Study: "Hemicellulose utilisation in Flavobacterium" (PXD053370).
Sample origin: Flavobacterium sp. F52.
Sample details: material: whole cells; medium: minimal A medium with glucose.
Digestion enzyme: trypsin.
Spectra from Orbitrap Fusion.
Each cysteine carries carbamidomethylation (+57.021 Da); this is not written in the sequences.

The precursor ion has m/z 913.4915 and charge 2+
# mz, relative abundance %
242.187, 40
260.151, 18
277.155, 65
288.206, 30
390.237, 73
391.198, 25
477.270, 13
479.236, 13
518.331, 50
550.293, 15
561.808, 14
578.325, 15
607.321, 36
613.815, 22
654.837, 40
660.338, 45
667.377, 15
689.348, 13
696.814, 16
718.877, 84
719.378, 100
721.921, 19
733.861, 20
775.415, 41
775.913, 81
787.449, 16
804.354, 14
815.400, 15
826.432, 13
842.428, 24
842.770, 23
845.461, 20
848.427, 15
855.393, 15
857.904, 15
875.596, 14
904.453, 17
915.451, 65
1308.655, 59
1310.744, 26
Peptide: YILKPNDYLVGFDIR (very high)
Elemental formula: C87H132N20O23 | Theoretical neutral mass: 1824.9774 Da | Error: -4.9 ppm | Matched intensity: 52% | Cleavages seen: 7 of 14 | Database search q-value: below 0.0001 | From protein: Membrane protein insertase YidC (yidC, A0ABY0LIV7) | Measured neutral mass: 1824.968 Da | Order not fixed by the main ion series: Y1-I2, P5-V10, F12-D13
Matched peaks: 288.206 [y2] | 550.293 [y4] | 607.321 [y5] | 1308.655 [y11] | 654.837 [y11^2] | 718.877 [y12^2] | 775.415 [y13^2] | 277.155 [b2] | 390.237 [b3] | 518.331 [b4] | 826.432 [b14^2] | 242.187 [internal LK] | 719.378 [y12^2 13C]